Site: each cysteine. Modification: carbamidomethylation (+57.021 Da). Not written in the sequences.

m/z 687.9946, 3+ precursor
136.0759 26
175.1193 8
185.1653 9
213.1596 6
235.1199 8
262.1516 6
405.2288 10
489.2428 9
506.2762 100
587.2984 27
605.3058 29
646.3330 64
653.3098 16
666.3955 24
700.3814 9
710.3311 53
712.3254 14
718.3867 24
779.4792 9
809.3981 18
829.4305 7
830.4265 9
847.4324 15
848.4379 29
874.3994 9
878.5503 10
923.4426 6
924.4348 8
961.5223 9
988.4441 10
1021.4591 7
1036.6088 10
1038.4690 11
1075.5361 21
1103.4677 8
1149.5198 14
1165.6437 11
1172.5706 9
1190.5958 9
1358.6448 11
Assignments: 175.1193 = y1 +R, 262.1516 = y2 +S, 506.2762 = y4 +PF, 653.3098 = y5 +M[Oxidation], 710.3311 = y6 +G, 605.3058 = b6, 718.3867 = b7 +I, 847.4324 = b8 +E, 1075.5361 = b10 +LD, 489.2428 = y4-NH3, 646.3330 = y6-CH4SO, 809.3981 = y7-CH4SO, 923.4426 = y8-CH4SO, 1038.4690 = y9-CH4SO, 587.2984 = b6-H2O, 700.3814 = b7-H2O, 1172.5706 = b11-NH3, 185.1653 = int VI-CO, 213.1596 = int VI, 235.1199 = int PH, 405.2288 = int PHAV, 136.0759 = Imm-Y
Proposed sequence: EAPHAVIELDNYGM[Oxidation]PFSR - 0.99
Modified residues: oxidation on M14
Monoisotopic mass: 2060.9626 Da
Precursor mass error: -0.3 ppm
Share of listed intensity explained: 70%
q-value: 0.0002
Observed mass: 2060.962 Da

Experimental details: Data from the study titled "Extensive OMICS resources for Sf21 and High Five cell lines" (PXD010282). Species in the dataset: Spodoptera frugiperda and Trichoplusia ni. Proteolytic enzyme: trypsin. Peaks come from MaxQuant's processed lists, in which most multiply charged fragments are given as 1+.